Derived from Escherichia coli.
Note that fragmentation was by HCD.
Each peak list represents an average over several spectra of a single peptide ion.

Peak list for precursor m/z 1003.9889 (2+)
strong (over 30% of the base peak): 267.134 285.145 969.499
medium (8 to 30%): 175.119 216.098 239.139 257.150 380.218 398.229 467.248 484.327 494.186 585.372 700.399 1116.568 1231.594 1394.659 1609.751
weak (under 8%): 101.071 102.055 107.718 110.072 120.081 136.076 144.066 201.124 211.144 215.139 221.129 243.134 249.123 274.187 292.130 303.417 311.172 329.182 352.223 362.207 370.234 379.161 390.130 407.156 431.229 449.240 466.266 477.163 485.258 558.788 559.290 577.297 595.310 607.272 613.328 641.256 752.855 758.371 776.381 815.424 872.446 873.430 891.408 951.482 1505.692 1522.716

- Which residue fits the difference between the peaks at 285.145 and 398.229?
  The residue matching the gap of 113.084 is leucine or isoleucine (L/I), residue mass 113.084.

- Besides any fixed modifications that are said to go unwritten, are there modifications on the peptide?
  Yes, acetylation on the N-terminus.

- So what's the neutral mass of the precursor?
  Multiplying (m/z − 1.00728) by 2 gives a neutral mass of 2005.963 Da.

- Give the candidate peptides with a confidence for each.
  1. [Acetyl]-ELLSQYDFPGDDTPIVR, probability 0.99

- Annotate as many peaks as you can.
  969.499 y(9), 267.134 b(2)-18, 285.145 b(2), 1116.568 y(10), 1231.594 y(11), 1394.659 y(12), 257.150 a(2), 585.372 y(5), 398.229 b(3), 380.218 b(3)-18, 484.327 y(4), 216.098 int SQ, 494.186 int SQYD, 175.119 y(1), 700.399 y(6), 1609.751 y(14), 467.248 b(4)-18, 211.144 int PI, 595.310 b(5)-18, 485.258 b(4), 776.381 b(6), 872.446 y(8), 120.081 F immonium, 407.156 int QYD, 891.408 b(7), 136.076 Y immonium, 370.234 a(3), 758.371 b(6)-18, 1522.716 y(13), 274.187 y(2), 101.071 Q immonium, 329.182 int LSQ, 379.161 int SQY, 951.482 y(9)-18, 201.124 int LS, 311.172 int LSQ-18, 815.424 y(7), 559.290 y(10)^2+ 13C, 144.066 a(1), 292.130 int QY, 102.055 E immonium, 752.855 y(13)-18^2+, 558.788 y(10)^2+